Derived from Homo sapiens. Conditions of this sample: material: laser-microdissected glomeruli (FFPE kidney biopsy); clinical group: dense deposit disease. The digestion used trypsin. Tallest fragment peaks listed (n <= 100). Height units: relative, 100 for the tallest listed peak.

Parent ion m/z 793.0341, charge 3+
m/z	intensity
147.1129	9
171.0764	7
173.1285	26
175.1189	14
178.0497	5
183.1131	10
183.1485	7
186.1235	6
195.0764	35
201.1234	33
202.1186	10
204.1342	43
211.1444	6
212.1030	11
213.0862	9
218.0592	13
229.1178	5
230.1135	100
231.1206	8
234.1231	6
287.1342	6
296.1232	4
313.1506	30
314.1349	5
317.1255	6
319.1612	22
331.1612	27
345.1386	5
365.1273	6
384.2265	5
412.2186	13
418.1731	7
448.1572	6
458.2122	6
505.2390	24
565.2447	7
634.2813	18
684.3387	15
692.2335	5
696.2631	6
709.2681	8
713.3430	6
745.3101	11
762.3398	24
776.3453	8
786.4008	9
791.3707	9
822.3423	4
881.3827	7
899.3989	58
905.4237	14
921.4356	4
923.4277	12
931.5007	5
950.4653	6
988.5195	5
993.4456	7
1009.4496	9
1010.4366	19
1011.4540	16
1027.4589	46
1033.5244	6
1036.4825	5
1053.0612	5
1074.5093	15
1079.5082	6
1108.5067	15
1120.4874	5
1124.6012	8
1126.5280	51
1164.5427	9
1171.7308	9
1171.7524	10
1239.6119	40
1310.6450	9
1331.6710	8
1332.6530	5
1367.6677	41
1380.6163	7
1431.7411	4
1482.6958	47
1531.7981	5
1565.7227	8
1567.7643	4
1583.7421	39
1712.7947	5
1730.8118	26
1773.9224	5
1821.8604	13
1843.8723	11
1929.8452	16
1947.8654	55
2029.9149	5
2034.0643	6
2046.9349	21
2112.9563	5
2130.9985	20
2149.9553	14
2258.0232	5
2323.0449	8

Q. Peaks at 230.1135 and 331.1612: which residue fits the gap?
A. The peaks are 101.0477 apart, matching threonine (T) with residue mass 101.0477.

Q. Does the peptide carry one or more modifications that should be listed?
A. None.

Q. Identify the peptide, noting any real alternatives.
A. TQTVCNFTDGALVQHQEWDGK (very strong)

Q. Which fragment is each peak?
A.
b2: 230.1135
y7: 899.3989
y17: 1947.8654
y9: 1126.5280
y13: 1482.6958
y8: 1027.4589
y2: 204.1342
y12: 1367.6677
y10: 1239.6119
y14: 1583.7421
int(TV): 201.1234
b3-H2O: 313.1506
b3: 331.1612
int(TV-CO): 173.1285
y15: 1730.8118
y6: 762.3398
y4: 505.2390
y3: 319.1612
y18: 2046.9349
y5: 634.2813
y17-H2O: 1929.8452
y9-H2O: 1108.5067
y12 2+: 684.3387
b4-H2O: 412.2186
int(CN): 218.0592
b2-H2O: 212.1030
y6-NH3: 745.3101
int(TV-H2O): 183.1131
a2: 202.1186
b2-NH3: 213.0862
y1: 147.1129
y8-H2O: 1009.4496
y11: 1310.6450
y14-H2O: 1565.7227
b7-H2O: 776.3453
y7-H2O: 881.3827
int(TVCN): 418.1731
int(CNF): 365.1273
y2-H2O: 186.1235
int(VCN): 317.1255
y18-NH3: 2029.9149
y20-H2O: 2258.0232
y15-H2O: 1712.7947
b3-NH3: 314.1349
int(TDGA): 345.1386

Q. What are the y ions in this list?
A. y1, y2, y3, y4, y5, y6, y7, y8, y9, y10, y11, y12, y13, y14, y15, y17 and y18.

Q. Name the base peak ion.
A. m/z 230.1135 is assigned as b2, that is, the first 2 residues (TQ), charge 1+.

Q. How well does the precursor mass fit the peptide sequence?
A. The deviation from the calculated m/z of 793.0341 is 0.0 ppm.